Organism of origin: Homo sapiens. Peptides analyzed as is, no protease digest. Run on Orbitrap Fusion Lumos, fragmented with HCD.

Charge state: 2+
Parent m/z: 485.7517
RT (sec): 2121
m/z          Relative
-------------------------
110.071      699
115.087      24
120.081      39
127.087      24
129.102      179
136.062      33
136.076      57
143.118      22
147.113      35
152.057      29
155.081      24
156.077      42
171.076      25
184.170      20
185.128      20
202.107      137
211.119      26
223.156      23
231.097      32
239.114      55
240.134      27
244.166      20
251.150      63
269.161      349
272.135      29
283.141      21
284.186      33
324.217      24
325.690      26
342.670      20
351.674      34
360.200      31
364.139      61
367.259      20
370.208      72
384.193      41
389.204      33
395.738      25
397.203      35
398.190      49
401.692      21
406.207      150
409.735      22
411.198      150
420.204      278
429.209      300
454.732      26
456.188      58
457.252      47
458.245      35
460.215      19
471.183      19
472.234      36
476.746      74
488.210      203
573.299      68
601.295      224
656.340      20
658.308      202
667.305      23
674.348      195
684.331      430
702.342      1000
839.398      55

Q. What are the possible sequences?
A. RDSEITHL
Posterior probability: 95%

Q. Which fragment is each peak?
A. 110.071 is Imm-H, 211.119 is int TH-28, 239.114 is int TH, 251.150 is y2-18, 269.161 is y2, 272.135 is b2, 342.670 is b6-18^2+, 351.674 is b6^2+, 370.208 is y3, 411.198 is b7-18^2+, 420.204 is b7^2+, 460.215 is a4, 471.183 is b4-17, 476.746 is precursor-18^2+, 488.210 is b4, 573.299 is a5, 601.295 is b5, 674.348 is a6, 684.331 is b6-18, 702.342 is b6, 839.398 is b7

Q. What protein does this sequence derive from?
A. Winged helix repair factor 1 (WHR1, P49842), residues 153 to 160.